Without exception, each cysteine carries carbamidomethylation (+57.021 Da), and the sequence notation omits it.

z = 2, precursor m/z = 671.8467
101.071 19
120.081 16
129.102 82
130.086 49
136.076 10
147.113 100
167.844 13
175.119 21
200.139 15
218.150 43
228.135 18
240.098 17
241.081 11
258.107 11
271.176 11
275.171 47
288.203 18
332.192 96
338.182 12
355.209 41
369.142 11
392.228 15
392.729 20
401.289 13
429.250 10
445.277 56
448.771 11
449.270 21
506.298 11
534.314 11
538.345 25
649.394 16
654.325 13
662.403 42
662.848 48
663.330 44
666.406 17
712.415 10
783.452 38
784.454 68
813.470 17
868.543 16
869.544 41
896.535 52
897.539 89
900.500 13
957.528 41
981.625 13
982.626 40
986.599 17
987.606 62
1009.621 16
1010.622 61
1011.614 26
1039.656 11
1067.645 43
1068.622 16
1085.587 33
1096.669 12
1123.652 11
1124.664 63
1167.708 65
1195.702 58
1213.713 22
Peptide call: QEQGSFQHILR
How sure: 99%
Other possibilities: n/a
Modifications: none | Intensity explained: 19% | Bond coverage: 9 of 10 | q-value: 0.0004 | Protein: Small ribosomal subunit protein uS13 (RPS18, A0A1D8PQQ5) | Precursor neutral mass: 1341.679 Da | Cleavage: one end was not made by the enzyme | Order not fixed by the main ion series: Q1-E2
Explained peaks: a1 = 101.071 | Imm-F = 120.081 | y1 = 175.119 | b2-H2O = 240.098 | b2-NH3 = 241.081 | b2 = 258.107 | y2-NH3 = 271.176 | y2 = 288.203 | b3-NH3 = 369.142 | y3 = 401.289 | y4 = 538.345 | precursor-H2O++ = 662.848 | precursor-NH3++ = 663.330 | y5 = 666.406 | y6 = 813.470 | y7 = 900.500 | y8 = 957.528 | y9 = 1085.587

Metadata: Enzyme: trypsin. Fragmented by HCD.